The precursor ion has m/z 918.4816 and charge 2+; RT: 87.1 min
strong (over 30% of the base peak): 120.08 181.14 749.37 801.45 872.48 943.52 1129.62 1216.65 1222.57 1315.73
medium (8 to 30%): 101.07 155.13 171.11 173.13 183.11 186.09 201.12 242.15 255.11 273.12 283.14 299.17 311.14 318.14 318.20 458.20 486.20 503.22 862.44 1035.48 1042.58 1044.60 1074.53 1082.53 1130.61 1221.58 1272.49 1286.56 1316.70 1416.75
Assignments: {"y1 +R(+6.02)": 181.14, "y2 +H": 318.20, "y6": 801.45, "y7 +A": 872.48, "y8 +A": 943.52, "y9 +V": 1042.58, "y10 +S": 1129.62, "y11 +S": 1216.65, "y12 +V": 1315.73, "y13 +T": 1416.75, "b2 +AN": 186.09, "b3 +S": 273.12, "b3-H2O": 255.11, "b5-H2O": 503.22, "internal-VA": 171.11, "internal-TV-CO": 173.13, "internal-TV-H2O": 183.11, "internal-TV": 201.12, "internal-VAA": 242.15, "imm F": 120.08}
Suggested sequence: ANSFTVSSVAAPSWLHR(+6.02) 0.99
Modifications: a heavy SILAC label on R17 | Calculated monoisotopic mass: 1834.9422 Da | Mass error: +3.5 ppm | Bond coverage: 12 of 16 | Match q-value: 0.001 | Protein match: Vigilin (HDLBP, Q00341) | Location: 361-377 | Neutral mass: 1834.949 Da

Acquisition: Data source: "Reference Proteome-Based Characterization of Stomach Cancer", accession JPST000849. The sample is from Homo sapiens. Quantitative proteomic characterization of stomach (gastric) cancer cell lines using a SILAC-labelled reference proteome as an internal standard. Several gastric cancer cell lines (SNU-1, SNU-5, SNU-16, MKN-45, MKN-74) were analysed with replicates and peptide fractionation. The sample: strain: SNU-1; material: cells; health: stomach cancer; fraction: fraction 7. The digesting enzyme was trypsin. MS2 spectra: HCD, acquired on Q Exactive.